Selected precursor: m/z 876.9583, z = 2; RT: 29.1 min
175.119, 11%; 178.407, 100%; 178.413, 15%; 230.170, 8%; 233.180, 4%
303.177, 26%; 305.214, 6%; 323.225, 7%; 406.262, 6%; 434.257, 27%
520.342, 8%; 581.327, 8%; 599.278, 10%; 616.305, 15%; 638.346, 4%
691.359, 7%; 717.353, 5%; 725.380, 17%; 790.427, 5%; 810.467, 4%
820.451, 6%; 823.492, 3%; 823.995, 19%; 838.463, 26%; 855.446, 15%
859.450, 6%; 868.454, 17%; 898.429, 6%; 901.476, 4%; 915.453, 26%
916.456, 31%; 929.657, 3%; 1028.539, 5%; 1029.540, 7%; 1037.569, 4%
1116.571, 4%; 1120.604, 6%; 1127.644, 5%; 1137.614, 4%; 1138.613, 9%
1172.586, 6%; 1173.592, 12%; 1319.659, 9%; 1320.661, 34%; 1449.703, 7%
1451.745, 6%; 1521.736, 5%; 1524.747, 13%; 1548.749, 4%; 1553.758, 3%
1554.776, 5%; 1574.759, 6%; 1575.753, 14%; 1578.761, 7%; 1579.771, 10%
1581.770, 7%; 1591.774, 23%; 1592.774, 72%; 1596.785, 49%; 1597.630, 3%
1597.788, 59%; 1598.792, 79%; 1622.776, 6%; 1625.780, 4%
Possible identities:
#1 (tmtpro)-EFGSLPTTPSEQR (99%)
Molecular formula: C70[13C]7H122N18[15N]2O26
Monoisotopic mass: 1751.9015 Da
Precursor error: +0.3 ppm
Share of listed intensity explained: 24%
Bonds covered: 9 of 12
Source protein: Syntaxin-7 (STX7, O15400)
Organism: Homo sapiens
Order not fixed by the main ion series: P6-T7, P9-E11
Fragment annotation: 175.119 (y1) | 303.177 (y2) | 305.214 (whole tag) | 406.262 (a1) | 434.257 (b1) | 581.327 (b2) | 599.278 (y5-NH3) | 616.305 (y5) | 638.346 (b3) | 717.353 (y6) | 725.380 (b4) | 810.467 (a5) | 820.451 (b5-H2O) | 838.463 (b5) | 898.429 (y8-NH3) | 915.453 (y8) | 1028.539 (y9) | 1137.614 (b8) | 1172.586 (y11) | 1319.659 (y12)

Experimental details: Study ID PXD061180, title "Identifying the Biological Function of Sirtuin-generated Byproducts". The biological material was derived from Homo sapiens. Proteins were proteolysed with trypsin. Acquisition details: instrument Orbitrap Fusion Lumos, fragmentation HCD.